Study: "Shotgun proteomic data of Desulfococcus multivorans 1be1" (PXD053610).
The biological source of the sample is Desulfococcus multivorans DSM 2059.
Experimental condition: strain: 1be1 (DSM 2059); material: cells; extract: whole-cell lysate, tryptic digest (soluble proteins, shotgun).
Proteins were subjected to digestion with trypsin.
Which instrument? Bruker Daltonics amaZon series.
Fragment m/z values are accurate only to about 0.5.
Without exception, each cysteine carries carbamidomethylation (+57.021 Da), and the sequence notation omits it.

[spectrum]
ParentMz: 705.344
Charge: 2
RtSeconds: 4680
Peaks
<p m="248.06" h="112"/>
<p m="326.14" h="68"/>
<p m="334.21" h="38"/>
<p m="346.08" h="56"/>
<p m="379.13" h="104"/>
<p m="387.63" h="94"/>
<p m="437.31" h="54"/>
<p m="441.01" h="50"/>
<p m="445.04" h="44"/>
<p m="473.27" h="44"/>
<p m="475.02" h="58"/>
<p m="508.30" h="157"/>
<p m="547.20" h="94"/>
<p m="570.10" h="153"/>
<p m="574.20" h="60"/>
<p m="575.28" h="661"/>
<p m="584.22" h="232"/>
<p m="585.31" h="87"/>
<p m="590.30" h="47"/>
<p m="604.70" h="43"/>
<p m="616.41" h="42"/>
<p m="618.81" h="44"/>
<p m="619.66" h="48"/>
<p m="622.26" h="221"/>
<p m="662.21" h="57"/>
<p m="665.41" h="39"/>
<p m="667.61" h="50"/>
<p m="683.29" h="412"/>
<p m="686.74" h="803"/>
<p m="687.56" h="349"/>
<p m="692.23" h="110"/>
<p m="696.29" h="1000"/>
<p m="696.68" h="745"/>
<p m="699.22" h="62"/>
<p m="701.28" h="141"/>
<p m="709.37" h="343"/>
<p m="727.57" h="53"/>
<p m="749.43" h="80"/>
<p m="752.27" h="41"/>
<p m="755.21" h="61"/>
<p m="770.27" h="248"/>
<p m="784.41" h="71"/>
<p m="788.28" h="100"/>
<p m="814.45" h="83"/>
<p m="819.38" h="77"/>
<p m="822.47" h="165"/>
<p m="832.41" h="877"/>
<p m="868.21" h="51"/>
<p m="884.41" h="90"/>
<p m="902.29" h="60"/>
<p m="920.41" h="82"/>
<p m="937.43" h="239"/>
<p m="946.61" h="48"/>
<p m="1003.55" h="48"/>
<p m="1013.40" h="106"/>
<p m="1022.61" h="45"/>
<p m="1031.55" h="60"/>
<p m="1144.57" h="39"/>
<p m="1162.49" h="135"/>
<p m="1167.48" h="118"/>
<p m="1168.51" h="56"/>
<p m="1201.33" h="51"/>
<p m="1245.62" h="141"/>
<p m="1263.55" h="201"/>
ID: EITEDLSNEMTK [99%]
Elemental formula: C57H96N14O25S
Calculated monoisotopic mass: 1408.6392 Da
Share of listed intensity explained: 55%
Protein match: ATP synthase subunit alpha (atpA, S7UXU7)
Residues: 480-491
Order taken from the database: E1-I2, T3-E4
Peaks accounted for:
* 248.06 = y2
* 326.14 = b3-H2O
* 379.13 = y3
* 473.27 = b4
* 508.30 = y4
* 570.10 = b5-H2O
* 575.28 = y10-H2O++
* 584.22 = y10++
* 622.26 = y5
* 683.29 = b6-H2O
* 692.23 = y6-NH3
* 696.29 = precursor-H2O++
* 701.28 = b6
* 709.37 = y6
* 770.27 = b7-H2O
* 788.28 = b7
* 822.47 = y7
* 884.41 = b8-H2O
* 902.29 = b8
* 920.41 = y8-NH3
* 937.43 = y8
* 1013.40 = b9-H2O
* 1031.55 = b9
* 1144.57 = b10-H2O
* 1162.49 = b10
* 1167.48 = y10
* 1168.51 = y10 M+1
* 1245.62 = b11-H2O
* 1263.55 = b11